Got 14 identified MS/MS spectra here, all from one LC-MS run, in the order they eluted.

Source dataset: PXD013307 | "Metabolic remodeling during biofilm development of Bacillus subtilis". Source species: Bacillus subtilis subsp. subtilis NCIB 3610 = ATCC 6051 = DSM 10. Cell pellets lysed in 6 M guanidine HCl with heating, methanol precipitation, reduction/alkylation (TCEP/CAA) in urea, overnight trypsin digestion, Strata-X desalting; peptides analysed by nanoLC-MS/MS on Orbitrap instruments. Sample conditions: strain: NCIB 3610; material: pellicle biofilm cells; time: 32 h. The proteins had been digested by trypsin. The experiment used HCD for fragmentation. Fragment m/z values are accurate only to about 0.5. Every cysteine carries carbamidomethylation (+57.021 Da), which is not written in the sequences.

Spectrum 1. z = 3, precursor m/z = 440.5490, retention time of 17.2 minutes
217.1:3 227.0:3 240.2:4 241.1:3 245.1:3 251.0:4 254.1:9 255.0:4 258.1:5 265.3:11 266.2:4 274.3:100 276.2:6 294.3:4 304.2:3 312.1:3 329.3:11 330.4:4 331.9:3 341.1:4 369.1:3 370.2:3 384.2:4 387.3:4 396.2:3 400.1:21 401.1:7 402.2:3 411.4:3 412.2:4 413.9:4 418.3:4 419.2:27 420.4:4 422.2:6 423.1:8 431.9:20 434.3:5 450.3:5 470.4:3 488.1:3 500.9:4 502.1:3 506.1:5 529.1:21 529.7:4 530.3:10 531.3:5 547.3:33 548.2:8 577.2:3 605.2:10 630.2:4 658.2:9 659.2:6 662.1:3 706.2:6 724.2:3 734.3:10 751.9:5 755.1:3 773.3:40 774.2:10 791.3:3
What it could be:
1. RGDAEEDPRFK [very strong, 99%]
What each peak is:
mz,ion
450.3,y3 +RFK
547.3,y4 +P
274.3,y4²⁺
791.3,y6 +ED
396.2,y6²⁺
400.1,b4
529.1,b5 +E
265.3,b5²⁺
658.2,b6 +E
773.3,b7 +D
530.3,y4-NH3
312.1,b3-NH3
401.1,b4 13C
531.3,y4-NH3 13C
548.2,y4 13C
774.2,b7 13C

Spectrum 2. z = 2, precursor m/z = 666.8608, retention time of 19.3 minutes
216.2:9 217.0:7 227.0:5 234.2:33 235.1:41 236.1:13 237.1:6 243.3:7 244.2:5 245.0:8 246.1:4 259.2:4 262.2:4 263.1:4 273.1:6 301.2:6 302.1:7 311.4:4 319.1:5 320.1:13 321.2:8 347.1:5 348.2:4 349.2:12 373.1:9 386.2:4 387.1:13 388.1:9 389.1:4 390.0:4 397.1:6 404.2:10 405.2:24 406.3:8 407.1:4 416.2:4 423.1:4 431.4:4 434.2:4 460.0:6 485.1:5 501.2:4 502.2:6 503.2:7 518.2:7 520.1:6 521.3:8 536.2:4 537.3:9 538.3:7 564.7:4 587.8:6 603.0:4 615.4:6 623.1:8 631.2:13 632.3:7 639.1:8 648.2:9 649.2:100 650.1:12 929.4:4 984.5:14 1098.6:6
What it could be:
1. SAGTSAQVLGKEGK [strong, 90%]
What each peak is:
mz,ion
518.2,y5
631.2,y6 +L
216.2,b3 +SAG
404.2,b5 +TS
386.2,b5-H2O
632.3,y6 13C

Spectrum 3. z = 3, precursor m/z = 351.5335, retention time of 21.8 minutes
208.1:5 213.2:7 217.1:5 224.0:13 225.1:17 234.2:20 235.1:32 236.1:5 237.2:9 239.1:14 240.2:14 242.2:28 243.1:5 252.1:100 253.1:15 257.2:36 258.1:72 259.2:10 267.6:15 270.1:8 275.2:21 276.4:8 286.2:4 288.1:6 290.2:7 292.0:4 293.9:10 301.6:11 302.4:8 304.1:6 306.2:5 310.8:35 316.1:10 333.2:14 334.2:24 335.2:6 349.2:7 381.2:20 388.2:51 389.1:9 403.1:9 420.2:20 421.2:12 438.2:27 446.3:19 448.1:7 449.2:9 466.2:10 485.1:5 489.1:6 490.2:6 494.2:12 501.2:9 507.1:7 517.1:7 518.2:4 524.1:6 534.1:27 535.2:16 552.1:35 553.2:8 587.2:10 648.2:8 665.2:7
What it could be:
1. NHVSNILQK [very strong, 98%]
What each peak is:
mz,ion
275.2,y2 +QK
388.2,y3 +L
501.2,y4 +I
252.1,b2 +NH
438.2,b4 +VS
552.1,b5 +N
257.2,y2-H2O
258.1,y2-NH3
420.2,b4-H2O
333.2,b6²⁺ or b3-H2O
389.1,y3 13C
553.2,b5 13C

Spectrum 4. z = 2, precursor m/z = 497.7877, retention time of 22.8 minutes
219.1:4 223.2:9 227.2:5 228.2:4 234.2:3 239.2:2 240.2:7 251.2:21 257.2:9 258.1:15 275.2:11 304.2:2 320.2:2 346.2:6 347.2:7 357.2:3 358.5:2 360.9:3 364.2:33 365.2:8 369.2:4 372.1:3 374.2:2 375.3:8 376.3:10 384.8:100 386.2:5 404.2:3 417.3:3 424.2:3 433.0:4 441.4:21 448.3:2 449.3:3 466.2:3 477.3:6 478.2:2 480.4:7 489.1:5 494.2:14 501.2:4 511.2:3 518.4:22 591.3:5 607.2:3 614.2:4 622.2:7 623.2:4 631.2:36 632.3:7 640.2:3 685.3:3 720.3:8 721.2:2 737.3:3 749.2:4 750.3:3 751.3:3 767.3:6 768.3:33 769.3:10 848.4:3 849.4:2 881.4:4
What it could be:
1. LLHLNEQK [very strong, 99%]
What each peak is:
mz,ion
275.2,y2 +QK
404.2,y3 +E
518.4,y4 +N
631.2,y5 +L
768.3,y6 +H
384.8,y6²⁺
881.4,y7 +L
441.4,y7²⁺
227.2,b2 +LL
364.2,b3 +H
477.3,b4 +L
591.3,b5 +N
720.3,b6 +E
848.4,b7 +Q
257.2,y2-H2O
258.1,y2-NH3
386.2,y3-H2O
501.2,y4-NH3
346.2,b3-H2O
365.2,b3 13C
478.2,b4 13C
632.3,y5 13C
721.2,b6 13C
769.3,y6 13C

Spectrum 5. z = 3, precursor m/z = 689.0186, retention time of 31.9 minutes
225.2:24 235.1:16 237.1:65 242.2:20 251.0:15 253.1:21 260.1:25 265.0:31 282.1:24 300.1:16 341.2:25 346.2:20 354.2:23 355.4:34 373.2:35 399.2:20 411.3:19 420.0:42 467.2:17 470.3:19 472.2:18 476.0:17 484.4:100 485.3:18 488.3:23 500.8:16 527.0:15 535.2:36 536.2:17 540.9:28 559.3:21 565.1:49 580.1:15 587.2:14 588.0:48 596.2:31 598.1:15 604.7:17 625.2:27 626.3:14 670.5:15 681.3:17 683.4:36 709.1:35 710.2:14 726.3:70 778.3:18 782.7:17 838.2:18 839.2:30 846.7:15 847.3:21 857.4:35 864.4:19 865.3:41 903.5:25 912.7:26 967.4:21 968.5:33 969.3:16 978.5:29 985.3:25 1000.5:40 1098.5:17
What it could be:
1. KLNESHEELQMTHDLLK [very strong, 99%]
What each peak is:
mz,ion
260.1,y2 +LK
373.2,y3 +L
488.3,y4 +D
625.2,y5 +H
726.3,y6 +T
857.4,y7 +M
985.3,y8 +Q
1098.5,y9 +L
709.1,b6
967.4,b8 +EE
484.4,b8²⁺
604.7,b10²⁺ +LQ
565.1,b14³⁺
467.2,b4-H2O
242.2,b2 or y2-H2O
540.9,b9²⁺ or y9-H2O²⁺
670.5,b11²⁺ or y11-NH3²⁺
903.5,b15²⁺ or y15-H2O²⁺
626.3,y5 13C
710.2,b6 13C

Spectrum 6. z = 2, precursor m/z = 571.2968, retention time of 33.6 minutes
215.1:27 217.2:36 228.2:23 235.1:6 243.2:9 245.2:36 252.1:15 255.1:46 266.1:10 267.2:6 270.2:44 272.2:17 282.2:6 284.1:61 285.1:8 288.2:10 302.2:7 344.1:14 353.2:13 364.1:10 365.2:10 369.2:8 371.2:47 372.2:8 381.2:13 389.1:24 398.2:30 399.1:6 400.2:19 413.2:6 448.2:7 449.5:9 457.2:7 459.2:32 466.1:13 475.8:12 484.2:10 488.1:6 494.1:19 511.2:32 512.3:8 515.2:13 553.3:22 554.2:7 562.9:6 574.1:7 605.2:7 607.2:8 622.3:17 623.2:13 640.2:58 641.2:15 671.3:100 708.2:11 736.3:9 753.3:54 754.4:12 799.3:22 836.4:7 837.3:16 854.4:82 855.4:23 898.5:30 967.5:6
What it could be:
1. SSITIELNHQ [very strong, 99%]
What each peak is:
mz,ion
284.1,y2 +HQ
398.2,y3 +N
511.2,y4 +L
640.2,y5 +E
753.3,y6 +I
854.4,y7 +T
288.2,b3 +SSI
389.1,b4 +T
266.1,y2-H2O
381.2,y3-NH3
622.3,y5-H2O
736.3,y6-NH3
836.4,y7-H2O
837.3,y7-NH3
270.2,b3-H2O
371.2,b4-H2O
484.2,b5-H2O or y8²⁺
372.2,b4-H2O 13C
399.1,y3 13C
512.3,y4 13C
641.2,y5 13C
754.4,y6 13C
855.4,y7 13C

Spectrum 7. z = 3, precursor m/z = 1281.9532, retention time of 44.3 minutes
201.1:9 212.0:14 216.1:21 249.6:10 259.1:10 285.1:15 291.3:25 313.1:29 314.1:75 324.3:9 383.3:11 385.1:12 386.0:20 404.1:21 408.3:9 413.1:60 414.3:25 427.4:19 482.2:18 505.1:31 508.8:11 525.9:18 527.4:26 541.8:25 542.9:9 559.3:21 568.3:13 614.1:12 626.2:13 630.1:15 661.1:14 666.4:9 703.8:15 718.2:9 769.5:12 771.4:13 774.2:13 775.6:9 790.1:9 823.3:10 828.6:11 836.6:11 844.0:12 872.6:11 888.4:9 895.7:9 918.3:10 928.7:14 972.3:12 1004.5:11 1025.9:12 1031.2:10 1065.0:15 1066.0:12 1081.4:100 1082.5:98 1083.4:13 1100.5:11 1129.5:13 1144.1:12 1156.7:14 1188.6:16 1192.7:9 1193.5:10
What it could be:
1. ALEVLSQSTSAGTDHGYSSATQTVELEPNTTYTLSGK [strong, 90%]
What each peak is:
mz,ion
404.1,y4
505.1,y5 +T
1081.4,y10
314.1,b3 +ALE
413.1,b4 +V
1193.5,y11-NH3
385.1,a4 or y7²⁺

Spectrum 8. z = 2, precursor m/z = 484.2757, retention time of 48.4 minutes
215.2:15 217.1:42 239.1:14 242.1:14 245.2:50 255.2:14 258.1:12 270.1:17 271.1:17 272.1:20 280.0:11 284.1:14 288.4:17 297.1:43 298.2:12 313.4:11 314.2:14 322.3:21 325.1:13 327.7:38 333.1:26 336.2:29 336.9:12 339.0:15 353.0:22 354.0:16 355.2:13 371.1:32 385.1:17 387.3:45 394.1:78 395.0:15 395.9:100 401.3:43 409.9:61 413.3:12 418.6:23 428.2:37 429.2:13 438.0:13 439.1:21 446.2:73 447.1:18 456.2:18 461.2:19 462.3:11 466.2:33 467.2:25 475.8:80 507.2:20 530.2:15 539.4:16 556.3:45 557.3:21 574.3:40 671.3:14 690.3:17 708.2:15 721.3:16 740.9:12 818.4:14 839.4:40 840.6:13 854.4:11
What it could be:
1. KGFKLPFM [very strong, 99%]
What each peak is:
mz,ion
297.1,y2 +FM
394.1,y3 +P
507.2,y4 +L
839.4,y7 +GFK
333.1,b3 +KGF
461.2,b4 +K
574.3,b5 +L
671.3,b6 +P
818.4,b7 +F
556.3,b5-H2O
395.0,y3 13C
840.6,y7 13C

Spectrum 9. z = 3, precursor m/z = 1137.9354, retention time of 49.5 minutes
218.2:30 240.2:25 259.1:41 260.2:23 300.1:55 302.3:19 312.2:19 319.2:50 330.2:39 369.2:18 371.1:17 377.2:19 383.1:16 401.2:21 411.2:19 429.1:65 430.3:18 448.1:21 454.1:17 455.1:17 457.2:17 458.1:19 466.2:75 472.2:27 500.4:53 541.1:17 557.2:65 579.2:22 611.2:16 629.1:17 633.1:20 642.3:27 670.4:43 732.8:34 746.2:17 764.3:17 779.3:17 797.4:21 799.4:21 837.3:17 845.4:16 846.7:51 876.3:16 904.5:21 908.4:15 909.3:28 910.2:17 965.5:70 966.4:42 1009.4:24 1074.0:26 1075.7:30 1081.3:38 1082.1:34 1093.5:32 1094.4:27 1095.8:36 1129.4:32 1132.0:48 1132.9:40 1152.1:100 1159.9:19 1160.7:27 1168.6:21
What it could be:
1. AVEEAGIEPVDRPEIDVEKIEKGESLIFTAK [very strong, 99%]
What each peak is:
mz,ion
218.2,y2 +AK
319.2,y3 +T
466.2,y4 +F
579.2,y5 +I
779.3,y7 +SL
908.4,y8 +E
965.5,y9 +G
1093.5,y10 +K
846.7,y15²⁺
1074.0,y19²⁺
1152.1,y20²⁺ +R
1081.3,y29³⁺
300.1,b3 +AVE
429.1,b4 +E
500.4,b5 +A
557.2,b6 +G
670.4,b7 +I
799.4,b8 +E
1095.8,b20²⁺
411.2,b4-H2O
401.2,a4
472.2,a5
1132.0,precursor-H2O³⁺
430.3,b4 13C
966.4,y9 13C
1094.4,y10 13C

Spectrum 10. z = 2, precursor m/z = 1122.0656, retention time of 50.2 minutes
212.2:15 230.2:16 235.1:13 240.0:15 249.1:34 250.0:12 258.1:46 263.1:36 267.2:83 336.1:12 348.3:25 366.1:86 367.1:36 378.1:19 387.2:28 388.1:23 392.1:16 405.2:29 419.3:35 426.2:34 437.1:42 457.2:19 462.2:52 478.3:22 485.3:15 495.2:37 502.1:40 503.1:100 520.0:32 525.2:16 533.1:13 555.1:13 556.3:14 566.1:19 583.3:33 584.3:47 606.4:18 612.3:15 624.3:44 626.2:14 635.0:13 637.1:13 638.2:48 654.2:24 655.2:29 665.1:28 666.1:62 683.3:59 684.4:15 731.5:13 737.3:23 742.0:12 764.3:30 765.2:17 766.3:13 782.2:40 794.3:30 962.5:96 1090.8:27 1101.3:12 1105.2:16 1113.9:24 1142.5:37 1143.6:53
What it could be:
1. EHVAFVM[Oxidation]GDVPFGEEPVLVR [strong, 90%]
What each peak is:
mz,ion
387.2,y3 +LVR
583.3,y5 +PV
1142.5,y10
366.1,b3 +EHV
437.1,b4 +A
584.3,b5 +F
683.3,b6 +V
1101.3,b10
566.1,b5-H2O
556.3,a5
655.2,a6
684.4,b6 13C

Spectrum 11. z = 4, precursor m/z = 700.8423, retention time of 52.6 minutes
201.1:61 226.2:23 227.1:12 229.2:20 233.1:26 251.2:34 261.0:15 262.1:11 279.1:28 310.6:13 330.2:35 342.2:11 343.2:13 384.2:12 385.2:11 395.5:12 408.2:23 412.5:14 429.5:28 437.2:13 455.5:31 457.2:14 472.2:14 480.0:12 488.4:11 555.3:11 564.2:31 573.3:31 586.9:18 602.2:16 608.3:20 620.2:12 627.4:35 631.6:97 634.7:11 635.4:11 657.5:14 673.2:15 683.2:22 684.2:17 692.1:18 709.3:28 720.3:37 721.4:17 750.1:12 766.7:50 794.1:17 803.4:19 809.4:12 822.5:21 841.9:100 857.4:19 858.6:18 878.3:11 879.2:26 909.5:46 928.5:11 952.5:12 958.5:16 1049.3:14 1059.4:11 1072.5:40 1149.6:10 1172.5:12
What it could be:
1. YDPQSLGHFGLSTEFYTHFTSPIR [very strong, 99%]
What each peak is:
mz,ion
472.2,y4
573.3,y5 +T
720.3,y6 +F
857.4,y7 +H
429.5,y7²⁺
958.5,y8 +T
480.0,y8²⁺
750.1,y12²⁺
878.3,y15²⁺ +GLS
1049.3,y18²⁺ +GHF
809.4,y21³⁺ +QSL
279.1,b2 +YD
608.3,b11²⁺
555.3,y5-H2O
261.0,b2-H2O
251.2,a2
766.7,b14²⁺ or y20³⁺
721.4,y6 13C

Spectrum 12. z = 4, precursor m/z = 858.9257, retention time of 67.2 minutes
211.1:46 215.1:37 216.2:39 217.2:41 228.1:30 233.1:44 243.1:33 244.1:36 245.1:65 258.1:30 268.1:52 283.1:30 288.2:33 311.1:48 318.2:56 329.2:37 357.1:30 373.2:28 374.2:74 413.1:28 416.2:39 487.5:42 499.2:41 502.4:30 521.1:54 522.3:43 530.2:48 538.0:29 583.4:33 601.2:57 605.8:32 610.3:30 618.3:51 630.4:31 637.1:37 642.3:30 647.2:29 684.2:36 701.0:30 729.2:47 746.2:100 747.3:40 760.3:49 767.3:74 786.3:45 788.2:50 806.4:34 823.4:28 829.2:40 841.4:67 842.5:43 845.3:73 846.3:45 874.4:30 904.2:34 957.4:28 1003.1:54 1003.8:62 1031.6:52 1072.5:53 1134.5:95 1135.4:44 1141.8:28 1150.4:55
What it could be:
1. KAEGIFIDEMPVAPIYFYTDTWVQDENLK [strong, 90%]
What each peak is:
mz,ion
374.2,y3 +NLK
618.3,y5 +DE
746.2,y6 +Q
845.3,y7 +V
1031.6,y8 +W
1150.4,y19²⁺
329.2,b3 +KAE
499.2,b5 +GI
874.4,b8 +FID
502.4,b9²⁺ +E
1134.5,b10 +M
806.4,b15²⁺
747.3,y6 13C
846.3,y7 13C
1135.4,b10 13C

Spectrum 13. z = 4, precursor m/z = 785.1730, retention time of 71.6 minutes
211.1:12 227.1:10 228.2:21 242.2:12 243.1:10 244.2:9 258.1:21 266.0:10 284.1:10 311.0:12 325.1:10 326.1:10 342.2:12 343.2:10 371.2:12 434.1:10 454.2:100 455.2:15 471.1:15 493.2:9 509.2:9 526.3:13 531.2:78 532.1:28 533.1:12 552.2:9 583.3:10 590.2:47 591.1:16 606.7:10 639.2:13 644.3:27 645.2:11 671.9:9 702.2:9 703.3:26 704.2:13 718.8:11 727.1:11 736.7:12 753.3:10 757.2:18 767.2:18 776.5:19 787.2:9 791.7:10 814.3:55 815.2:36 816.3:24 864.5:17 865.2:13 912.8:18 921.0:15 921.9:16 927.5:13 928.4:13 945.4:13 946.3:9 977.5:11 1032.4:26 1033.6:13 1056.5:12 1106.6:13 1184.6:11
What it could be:
1. QAAAEGKPVLGVCNGFQILQELGLLPGAMR [strong, 90%]
What each peak is:
mz,ion
434.1,y4
531.2,y5 +P
644.3,y6 +L
757.2,y7 +L
814.3,y8 +G
927.5,y9 +L
1056.5,y10 +E
1184.6,y11 +Q
342.2,b4
471.1,b5 +E
753.3,b8 +GKP
727.1,b15²⁺
864.5,b17²⁺ +FQ
921.0,b18²⁺ +I
977.5,b19²⁺ +L
639.2,b7-NH3
1032.4,b20-H2O²⁺
532.1,y5 13C
645.2,y6 13C
815.2,y8 13C

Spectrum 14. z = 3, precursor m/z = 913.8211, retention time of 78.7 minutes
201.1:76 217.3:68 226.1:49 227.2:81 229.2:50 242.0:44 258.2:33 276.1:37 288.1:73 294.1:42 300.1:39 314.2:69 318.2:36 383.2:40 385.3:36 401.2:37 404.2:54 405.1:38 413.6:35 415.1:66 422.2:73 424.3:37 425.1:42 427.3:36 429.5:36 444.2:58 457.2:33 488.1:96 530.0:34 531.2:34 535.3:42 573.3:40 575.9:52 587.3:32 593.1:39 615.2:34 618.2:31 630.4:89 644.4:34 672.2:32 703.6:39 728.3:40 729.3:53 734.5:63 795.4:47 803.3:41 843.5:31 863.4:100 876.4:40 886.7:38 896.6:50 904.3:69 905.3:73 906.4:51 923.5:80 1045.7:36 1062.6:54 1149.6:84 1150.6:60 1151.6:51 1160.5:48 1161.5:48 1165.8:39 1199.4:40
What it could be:
1. DLLDLVRDYGPFSVSAQEFVSILR [very strong, 99%]
What each peak is:
mz,ion
288.1,y2 +LR
401.2,y3 +I
488.1,y4 +S
587.3,y5 +V
734.5,y6 +F
863.4,y7 +E
1062.6,y9 +AQ
1149.6,y10 +S
1199.4,y21²⁺
229.2,b2 +DL
457.2,b4 +LD
1160.5,b10
201.1,a2
314.2,a3
1150.6,y10 13C